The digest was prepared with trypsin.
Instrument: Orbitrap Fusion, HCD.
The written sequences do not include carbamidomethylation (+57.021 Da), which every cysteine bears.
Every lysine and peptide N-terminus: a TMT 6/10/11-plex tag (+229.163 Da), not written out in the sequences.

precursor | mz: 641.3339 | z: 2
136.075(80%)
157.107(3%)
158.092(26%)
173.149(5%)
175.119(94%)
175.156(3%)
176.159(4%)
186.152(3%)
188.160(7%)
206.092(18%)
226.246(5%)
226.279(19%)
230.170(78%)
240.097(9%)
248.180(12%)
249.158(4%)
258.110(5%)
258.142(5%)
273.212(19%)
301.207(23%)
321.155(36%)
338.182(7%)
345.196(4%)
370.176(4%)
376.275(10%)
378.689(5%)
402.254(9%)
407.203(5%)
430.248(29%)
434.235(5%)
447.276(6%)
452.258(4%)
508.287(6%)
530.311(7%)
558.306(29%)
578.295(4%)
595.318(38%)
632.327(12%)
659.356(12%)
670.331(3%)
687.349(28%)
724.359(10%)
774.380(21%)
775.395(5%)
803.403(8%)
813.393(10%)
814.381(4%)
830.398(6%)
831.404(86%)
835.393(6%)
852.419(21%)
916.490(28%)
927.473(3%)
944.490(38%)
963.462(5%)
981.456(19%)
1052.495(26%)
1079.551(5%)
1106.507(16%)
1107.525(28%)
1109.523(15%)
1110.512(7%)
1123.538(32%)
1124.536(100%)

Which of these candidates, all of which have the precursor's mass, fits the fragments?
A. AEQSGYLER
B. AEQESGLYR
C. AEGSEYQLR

B
Compare the matched b and y ions: 7 for A, 14 for B and 5 for C.

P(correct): 99%
Ion assignments: 136.08 -> imm. Y, 157.11 -> y1-H2O, 158.09 -> y1-NH3, 175.12 -> y1, 230.17 -> intact tag, 240.10 -> int(EQ-H2O), 258.11 -> int(EQ), 258.14 -> int(SGL), 273.21 -> a1, 301.21 -> b1, 321.16 -> y2-NH3, 338.18 -> y2, 402.25 -> a2, 430.25 -> b2, 434.24 -> y3-NH3, 508.29 -> y4, 530.31 -> a3, 558.31 -> b3, 578.30 -> y5-NH3, 595.32 -> y5, 632.33 -> precursor-H2O²⁺, 659.36 -> a4, 687.35 -> b4, 724.36 -> y6, 774.38 -> b5, 803.40 -> a6, 813.39 -> b6-H2O, 814.38 -> b6-NH3, 831.40 -> b6, 835.39 -> y7-NH3, 852.42 -> y7, 916.49 -> a7, 944.49 -> b7, 981.46 -> y8